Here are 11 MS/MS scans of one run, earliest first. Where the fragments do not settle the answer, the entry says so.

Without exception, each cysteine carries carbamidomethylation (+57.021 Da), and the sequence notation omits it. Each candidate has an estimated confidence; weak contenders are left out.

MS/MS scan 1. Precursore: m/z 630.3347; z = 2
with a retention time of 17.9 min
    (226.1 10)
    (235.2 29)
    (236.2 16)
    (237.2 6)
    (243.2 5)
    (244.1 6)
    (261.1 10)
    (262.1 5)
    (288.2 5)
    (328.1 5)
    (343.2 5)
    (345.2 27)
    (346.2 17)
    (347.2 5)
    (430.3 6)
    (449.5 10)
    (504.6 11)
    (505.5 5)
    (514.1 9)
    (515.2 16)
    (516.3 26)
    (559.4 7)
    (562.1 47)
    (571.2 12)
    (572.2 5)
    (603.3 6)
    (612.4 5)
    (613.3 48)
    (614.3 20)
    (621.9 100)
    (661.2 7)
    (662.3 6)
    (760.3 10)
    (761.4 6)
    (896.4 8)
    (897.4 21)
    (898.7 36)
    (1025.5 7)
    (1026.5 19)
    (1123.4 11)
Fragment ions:
* 261.1 = y_2 +NK
* 603.3 = y_5 +DQV
* 243.2 = y_2-H2O
* 244.1 = y_2-NH3
* 343.2 = y_3-NH3
Likeliest peptide: KGSGEVVDQVNK
Chance of being right: 60%
Other contenders: other, probability 40%
Neutral mass: 1258.655 Da

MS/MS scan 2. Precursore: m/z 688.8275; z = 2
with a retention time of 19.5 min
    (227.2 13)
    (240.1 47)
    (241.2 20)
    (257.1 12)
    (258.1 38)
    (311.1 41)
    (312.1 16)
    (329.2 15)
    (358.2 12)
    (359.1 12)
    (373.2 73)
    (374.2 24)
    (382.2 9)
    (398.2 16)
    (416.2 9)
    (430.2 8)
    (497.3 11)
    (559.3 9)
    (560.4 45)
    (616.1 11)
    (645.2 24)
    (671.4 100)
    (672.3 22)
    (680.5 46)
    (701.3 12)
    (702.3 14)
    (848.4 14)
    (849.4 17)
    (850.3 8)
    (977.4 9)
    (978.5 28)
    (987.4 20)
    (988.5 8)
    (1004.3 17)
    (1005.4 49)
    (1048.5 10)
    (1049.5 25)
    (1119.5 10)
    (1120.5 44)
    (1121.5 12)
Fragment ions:
* 373.2 = y_3 +PEK
* 701.3 = y_6 +GRD
* 848.4 = y_7 +F
* 977.4 = y_8 +E
* 1048.5 = y_9 +A
* 1119.5 = y_10 +A
* 560.4 = y_10 2+
* 258.1 = b_2 +EQ
* 329.2 = b_3 +A
* 1004.3 = b_9
* 240.1 = b_2-H2O
* 311.1 = b_3-H2O
* 382.2 = b_4-H2O
* 987.4 = b_9-NH3
* 374.2 = y_3 isotope
* 988.5 = b_9-NH3 isotope
Likeliest peptide: EQAAEFGRDPEK
Chance of being right: 99%
Modified residues: none
Intensity explained: 42%
Organism: Bacillus subtilis
Neutral mass: 1375.640 Da
Residues the ladder does not order: E1-Q2, G7-D9, P10-K12

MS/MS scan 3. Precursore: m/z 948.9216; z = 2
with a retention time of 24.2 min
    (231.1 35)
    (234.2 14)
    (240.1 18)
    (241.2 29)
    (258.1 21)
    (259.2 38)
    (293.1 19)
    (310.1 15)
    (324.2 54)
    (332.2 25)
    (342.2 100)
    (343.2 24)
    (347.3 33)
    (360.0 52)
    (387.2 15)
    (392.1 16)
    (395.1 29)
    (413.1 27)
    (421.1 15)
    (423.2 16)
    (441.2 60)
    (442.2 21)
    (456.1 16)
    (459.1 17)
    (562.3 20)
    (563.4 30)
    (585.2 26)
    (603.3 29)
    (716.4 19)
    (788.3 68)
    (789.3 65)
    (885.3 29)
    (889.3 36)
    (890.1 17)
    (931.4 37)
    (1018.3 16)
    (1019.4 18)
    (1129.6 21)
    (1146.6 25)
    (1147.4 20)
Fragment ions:
* 332.2 = y_3 +ANK
* 562.3 = y_5 +TE
* 788.3 = y_7 +PE
* 889.3 = y_8 +T
* 1146.6 = y_10 +QE
* 259.2 = b_2 +EE
* 360.0 = b_3 +T
* 1129.6 = y_10-NH3
* 241.2 = b_2-H2O
* 342.2 = b_3-H2O
* 441.2 = b_4-H2O
* 231.1 = a_2
* 442.2 = b_4-H2O isotope
* 890.1 = y_8 isotope
* 1147.4 = y_10 isotope
Likeliest peptide: EETVYEQETPETEANK
Chance of being right: 99%
Modified residues: none
Intensity explained: 48%
Organism: Bacillus subtilis
Neutral mass: 1895.829 Da
Residues the ladder does not order: V4-E6, Q7-E8, P10-E11, T12-E13, A14-K16

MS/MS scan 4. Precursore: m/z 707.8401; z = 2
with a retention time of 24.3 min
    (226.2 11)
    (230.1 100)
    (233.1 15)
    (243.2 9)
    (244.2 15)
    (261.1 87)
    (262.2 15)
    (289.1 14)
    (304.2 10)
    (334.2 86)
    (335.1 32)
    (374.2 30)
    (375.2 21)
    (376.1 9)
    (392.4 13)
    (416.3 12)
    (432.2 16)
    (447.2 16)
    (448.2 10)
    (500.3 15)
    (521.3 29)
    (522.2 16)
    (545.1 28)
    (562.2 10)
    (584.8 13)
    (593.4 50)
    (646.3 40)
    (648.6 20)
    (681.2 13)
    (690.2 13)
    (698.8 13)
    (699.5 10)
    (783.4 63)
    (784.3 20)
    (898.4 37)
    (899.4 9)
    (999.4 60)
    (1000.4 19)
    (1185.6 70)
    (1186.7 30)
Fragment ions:
* 304.2 = y_2 +ER
* 432.2 = y_3 +Q
* 545.1 = y_4 +L
* 646.3 = y_5 +T
* 783.4 = y_6 +H
* 392.4 = y_6 2+
* 898.4 = y_7 +D
* 999.4 = y_8 +T
* 1185.6 = y_9 +W
* 593.4 = y_9 2+
* 230.1 = b_2 +TQ
* 416.3 = b_3 +W
* 500.3 = b_4-NH3 or y_8 2+
* 698.8 = precursor-H2O 2+
* 784.3 = y_6 isotope
* 899.4 = y_7 isotope
* 1000.4 = y_8 isotope
* 1186.7 = y_9 isotope
Likeliest peptide: TQWTDHTLQER
Chance of being right: 99%
Modified residues: none
Intensity explained: 55%
Organism: Bacillus subtilis
Neutral mass: 1413.666 Da
Residues the ladder does not order: T1-Q2, E10-R11

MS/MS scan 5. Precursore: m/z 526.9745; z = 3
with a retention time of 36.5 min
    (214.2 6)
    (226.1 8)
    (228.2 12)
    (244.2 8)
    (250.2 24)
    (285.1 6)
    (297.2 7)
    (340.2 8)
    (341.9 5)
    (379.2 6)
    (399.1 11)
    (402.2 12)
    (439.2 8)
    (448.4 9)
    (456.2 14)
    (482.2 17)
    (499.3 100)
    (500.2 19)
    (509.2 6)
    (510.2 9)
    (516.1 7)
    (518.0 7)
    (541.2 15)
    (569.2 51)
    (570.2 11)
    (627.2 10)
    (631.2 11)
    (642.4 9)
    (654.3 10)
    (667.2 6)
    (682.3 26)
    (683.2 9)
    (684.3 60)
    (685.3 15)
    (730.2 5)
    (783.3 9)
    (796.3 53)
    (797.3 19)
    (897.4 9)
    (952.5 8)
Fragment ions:
* 402.2 = y_4
* 499.3 = y_5 +P
* 250.2 = y_5 2+
* 627.2 = y_6 +Q
* 684.3 = y_7 +G
* 783.3 = y_8 +V
* 897.4 = y_9 +N
* 399.1 = b_3 +REI
* 456.2 = b_4 +G
* 569.2 = b_5 +I
* 285.1 = b_5 2+
* 682.3 = b_6 +I
* 796.3 = b_7 +N
* 448.4 = b_8 2+ +V
* 952.5 = b_9 +G
* 482.2 = y_5-NH3
* 667.2 = y_7-NH3
* 654.3 = a_6
* 541.2 = a_5 or b_10 2+
* 500.2 = y_5 isotope
* 570.2 = b_5 isotope
* 683.2 = b_6 isotope
* 685.3 = y_7 isotope
* 797.3 = b_7 isotope
Likeliest peptide: REIGIINVGQPGAVR
Chance of being right: 99%
Modified residues: none
Intensity explained: 81%
Organism: Bacillus subtilis
Neutral mass: 1577.902 Da
Residues the ladder does not order: R1-I3, G12-R15

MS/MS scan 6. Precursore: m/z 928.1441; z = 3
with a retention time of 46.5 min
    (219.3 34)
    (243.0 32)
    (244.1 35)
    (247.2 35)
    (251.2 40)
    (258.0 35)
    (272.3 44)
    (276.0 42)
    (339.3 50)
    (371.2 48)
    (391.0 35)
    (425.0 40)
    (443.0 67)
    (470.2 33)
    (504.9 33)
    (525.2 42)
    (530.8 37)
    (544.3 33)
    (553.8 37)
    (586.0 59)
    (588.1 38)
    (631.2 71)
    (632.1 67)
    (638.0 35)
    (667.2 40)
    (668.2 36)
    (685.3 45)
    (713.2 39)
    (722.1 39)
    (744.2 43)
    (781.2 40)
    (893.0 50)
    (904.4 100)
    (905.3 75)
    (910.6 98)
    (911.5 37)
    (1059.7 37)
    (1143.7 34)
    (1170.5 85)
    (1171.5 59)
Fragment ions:
* 544.3 = y_6
* 631.2 = y_7 +S
* 744.2 = y_8 +I
* 904.4 = y_9 +C
* 638.0 = y_13 2+
* 1170.5 = b_10
* 1171.5 = b_10 isotope
Likeliest peptide: VFVLHGNQM(+15.99)QPIGAAGELCISGAGLAR
Chance of being right: 90%
Modified residues: oxidation on M9
Intensity explained: 23%
Organism: Bacillus subtilis
Neutral mass: 2781.410 Da
Residues the ladder does not order: V1-Q10, P11-A14, A15-L18, G22-R27

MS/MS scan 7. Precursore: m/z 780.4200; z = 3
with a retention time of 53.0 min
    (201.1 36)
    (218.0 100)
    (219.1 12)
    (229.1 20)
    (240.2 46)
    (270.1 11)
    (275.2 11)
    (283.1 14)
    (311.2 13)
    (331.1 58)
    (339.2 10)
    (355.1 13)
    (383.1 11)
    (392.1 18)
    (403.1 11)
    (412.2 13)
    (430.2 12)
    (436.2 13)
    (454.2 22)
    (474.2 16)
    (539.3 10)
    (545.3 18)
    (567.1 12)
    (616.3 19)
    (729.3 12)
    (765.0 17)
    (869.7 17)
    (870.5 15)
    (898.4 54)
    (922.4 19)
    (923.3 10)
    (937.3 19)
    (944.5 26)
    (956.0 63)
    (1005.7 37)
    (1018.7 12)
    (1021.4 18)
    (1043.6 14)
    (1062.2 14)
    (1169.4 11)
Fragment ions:
* 275.2 = y_2 +KK
* 403.1 = y_3 +Q
* 474.2 = y_4 +A
* 616.3 = y_6 +AA
* 944.5 = y_9 +SQI
* 1043.6 = y_10 +V
* 869.7 = y_17 2+
* 956.0 = y_19 2+ +DG
* 218.0 = b_2 +GC
* 331.1 = b_3 +I
* 430.2 = b_4 +V
* 412.2 = b_4-H2O
* 545.3 = b_5 or y_5
* 729.3 = y_7 or y_14 2+
* 898.4 = y_18 2+ or b_18 2+
Likeliest peptide: GCIVDGPLALDNAVSQIAAAQKK
Chance of being right: 99%
Modified residues: only the fixed ones
Intensity explained: 51%
Organism: Bacillus subtilis
Neutral mass: 2338.238 Da
Residues the ladder does not order: G1-C2, D5-G6, P7-A13, S15-I17

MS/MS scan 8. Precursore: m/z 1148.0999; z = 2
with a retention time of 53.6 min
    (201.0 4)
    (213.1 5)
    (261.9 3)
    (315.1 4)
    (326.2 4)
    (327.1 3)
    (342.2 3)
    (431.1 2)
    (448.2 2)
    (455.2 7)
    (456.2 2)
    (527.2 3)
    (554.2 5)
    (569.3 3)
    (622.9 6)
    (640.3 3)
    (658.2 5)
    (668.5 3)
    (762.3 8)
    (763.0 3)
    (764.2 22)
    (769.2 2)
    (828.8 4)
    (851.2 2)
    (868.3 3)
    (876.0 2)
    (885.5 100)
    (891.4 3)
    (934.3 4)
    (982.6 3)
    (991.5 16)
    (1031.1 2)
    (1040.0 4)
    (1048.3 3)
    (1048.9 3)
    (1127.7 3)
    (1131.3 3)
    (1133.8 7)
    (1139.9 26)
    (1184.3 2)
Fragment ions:
* 448.2 = y_3 +WSR
* 762.3 = y_5 +WQ
* 891.4 = y_6 +E
* 764.2 = y_12 2+
* 201.0 = b_2 +SL
* 315.1 = b_3 +N
* 527.2 = b_5 +PD
* 640.3 = b_6 +L
* 769.2 = b_7 +E
* 868.3 = b_8 +V
* 431.1 = y_3-NH3
* 1139.9 = precursor-NH3 2+
Likeliest peptide: SLNPDLEVIAPVREWQWSR
Chance of being right: 99%
Modified residues: none
Intensity explained: 28%
Organism: Bacillus subtilis
Neutral mass: 2294.185 Da
Residues the ladder does not order: S1-L2, P4-D5, I9-R13, W15-Q16, W17-R19

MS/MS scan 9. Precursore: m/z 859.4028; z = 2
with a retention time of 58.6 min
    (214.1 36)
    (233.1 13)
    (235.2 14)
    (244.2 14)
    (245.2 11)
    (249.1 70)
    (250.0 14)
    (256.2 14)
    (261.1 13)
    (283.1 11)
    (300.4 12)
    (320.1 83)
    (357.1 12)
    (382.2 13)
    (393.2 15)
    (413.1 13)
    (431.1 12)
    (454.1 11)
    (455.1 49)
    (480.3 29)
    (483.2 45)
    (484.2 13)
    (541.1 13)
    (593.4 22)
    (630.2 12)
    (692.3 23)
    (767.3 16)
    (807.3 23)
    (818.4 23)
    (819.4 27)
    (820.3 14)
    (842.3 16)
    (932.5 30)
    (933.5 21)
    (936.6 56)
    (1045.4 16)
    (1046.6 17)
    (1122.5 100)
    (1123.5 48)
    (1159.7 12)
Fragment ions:
* 393.2 = y_3 +MSR
* 480.3 = y_4 +S
* 593.4 = y_5 +L
* 692.3 = y_6 +V
* 807.3 = y_7 +D
* 936.6 = y_8 +E
* 1122.5 = y_9 +W
* 249.1 = b_2 +TM(+15.99)
* 320.1 = b_3 +A
* 483.2 = b_4 +Y
* 244.2 = y_2-H2O
* 455.1 = a_4
* 484.2 = b_4 isotope
* 1123.5 = y_9 isotope
Likeliest peptide: TM(+15.99)AYIWEDVLSMSR
Chance of being right: 99%
Modified residues: oxidation on M2
Intensity explained: 58%
Organism: Bacillus subtilis
Neutral mass: 1716.791 Da
Residues the ladder does not order: T1-M2, M12-R14

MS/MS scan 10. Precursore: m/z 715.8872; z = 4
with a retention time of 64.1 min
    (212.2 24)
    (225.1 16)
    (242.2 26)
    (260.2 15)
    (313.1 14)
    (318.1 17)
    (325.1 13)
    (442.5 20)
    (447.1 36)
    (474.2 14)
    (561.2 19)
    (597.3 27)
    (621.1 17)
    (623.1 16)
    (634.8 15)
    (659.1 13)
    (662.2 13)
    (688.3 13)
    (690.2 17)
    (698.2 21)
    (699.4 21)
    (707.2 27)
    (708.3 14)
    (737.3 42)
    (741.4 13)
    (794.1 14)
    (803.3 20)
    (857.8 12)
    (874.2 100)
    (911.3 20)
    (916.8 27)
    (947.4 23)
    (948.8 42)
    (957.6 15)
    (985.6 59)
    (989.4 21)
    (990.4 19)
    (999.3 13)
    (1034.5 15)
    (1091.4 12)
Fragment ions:
* 260.2 = y_2 +LK
* 212.2 = y_3 2+ +Y
* 623.1 = y_5 +LS
* 737.3 = y_6 +N
* 947.4 = y_8 +PI
* 474.2 = y_8 2+
* 1034.5 = y_9 +S
* 874.2 = y_15 2+
* 857.8 = b_14 2+
* 957.6 = b_16 2+ +LS
* 225.1 = b_2-NH3
* 242.2 = b_2 or y_2-H2O
* 948.8 = b_16-H2O 2+ or b_16-NH3 2+
Likeliest peptide: LQGNIFRVWEEHFGLSPINLSYLK
Chance of being right: 90%
Modified residues: none
Intensity explained: 40%
Organism: Bacillus subtilis
Neutral mass: 2859.520 Da
Residues the ladder does not order: L1-W9, E10-G14, P17-I18, L20-S21, L23-K24

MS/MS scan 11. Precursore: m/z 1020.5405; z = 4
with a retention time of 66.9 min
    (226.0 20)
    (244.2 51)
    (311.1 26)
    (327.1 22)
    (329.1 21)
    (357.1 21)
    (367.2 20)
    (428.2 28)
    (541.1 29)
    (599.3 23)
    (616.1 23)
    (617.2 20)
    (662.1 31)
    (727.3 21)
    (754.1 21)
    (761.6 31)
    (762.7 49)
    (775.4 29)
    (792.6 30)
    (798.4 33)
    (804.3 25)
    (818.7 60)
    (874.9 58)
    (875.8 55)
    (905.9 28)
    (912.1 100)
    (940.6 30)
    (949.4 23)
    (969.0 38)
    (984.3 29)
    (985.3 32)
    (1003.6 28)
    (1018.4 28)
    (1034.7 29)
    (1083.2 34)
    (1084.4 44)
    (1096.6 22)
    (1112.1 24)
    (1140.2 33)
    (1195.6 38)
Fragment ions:
* 244.2 = y_2 +PK
* 357.1 = y_3 +L
* 428.2 = y_4 +A
* 1034.7 = y_9
* 616.1 = y_11 2+ +PV
* 818.7 = b_15 2+
* 874.9 = b_16 2+ +L
* 940.6 = b_17 2+ +M
* 1112.1 = b_21 2+
* 798.4 = b_7-NH3
* 984.3 = b_18 2+ or y_19-H2O 2+
Likeliest peptide: AKGIVWCASHNNLALLMSQAGPSVTIEPVSYWVAALPK
Chance of being right: 90%
Modified residues: only the fixed ones
Intensity explained: 30%
Organism: Bacillus subtilis
Neutral mass: 4078.133 Da
Residues the ladder does not order: A1-L15, S18-G21, P22-E27, P28-V29, S30-A34, P37-K38

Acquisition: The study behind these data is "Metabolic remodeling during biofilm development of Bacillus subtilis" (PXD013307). Sample organism: Bacillus subtilis subsp. subtilis NCIB 3610 = ATCC 6051 = DSM 10. Conditions of this sample: strain: NCIB 3610; material: pellicle biofilm cells; time: 32 h. Proteins were proteolysed with trypsin. Frag. method: HCD. Low-resolution MS/MS; allow 0.5 m/z on fragment masses.